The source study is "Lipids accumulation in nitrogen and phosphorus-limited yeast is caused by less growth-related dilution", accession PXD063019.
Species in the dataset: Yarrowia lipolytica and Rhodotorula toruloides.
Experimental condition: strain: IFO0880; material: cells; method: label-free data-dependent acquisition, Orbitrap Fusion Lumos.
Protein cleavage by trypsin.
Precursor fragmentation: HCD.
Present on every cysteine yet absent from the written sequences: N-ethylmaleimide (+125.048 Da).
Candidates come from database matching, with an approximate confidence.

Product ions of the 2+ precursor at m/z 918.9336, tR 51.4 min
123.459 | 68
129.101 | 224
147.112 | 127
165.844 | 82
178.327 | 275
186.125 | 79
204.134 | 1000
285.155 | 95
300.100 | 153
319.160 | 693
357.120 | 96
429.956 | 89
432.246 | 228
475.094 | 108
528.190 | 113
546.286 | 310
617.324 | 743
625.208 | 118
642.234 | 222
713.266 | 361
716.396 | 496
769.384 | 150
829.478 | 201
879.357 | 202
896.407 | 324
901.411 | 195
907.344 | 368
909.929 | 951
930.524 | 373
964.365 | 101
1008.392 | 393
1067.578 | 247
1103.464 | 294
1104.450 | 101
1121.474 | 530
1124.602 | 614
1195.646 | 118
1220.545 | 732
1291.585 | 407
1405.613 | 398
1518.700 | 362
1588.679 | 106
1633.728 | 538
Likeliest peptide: CAGGNNAGHTIVANIDGK (confidence 99%)
Modifications: only the fixed ones | Calculated monoisotopic mass: 1835.8584 Da | Intensity explained: 88% | Order not fixed by the main ion series: C1-A2, G4-N5
Fragment ions:
- y1-H2O, 129.101
- y1, 147.112
- y2-H2O, 186.125
- y2, 204.134
- int(VAN), 285.155
- b2, 300.100
- y3, 319.160
- b3, 357.120
- y4, 432.246
- b5, 528.190
- y5, 546.286
- y6, 617.324
- b6-NH3, 625.208
- b6, 642.234
- b7, 713.266
- y7, 716.396
- y16²⁺, 769.384
- y8, 829.478
- b9, 907.344
- precursor-H2O²⁺, 909.929
- y9, 930.524
- b10, 1008.392
- y10, 1067.578
- b11-H2O, 1103.464
- b11-NH3, 1104.450
- b11, 1121.474
- y11, 1124.602
- y12, 1195.646
- b12, 1220.545
- b13, 1291.585
- b14, 1405.613
- b15, 1518.700
- b16, 1633.728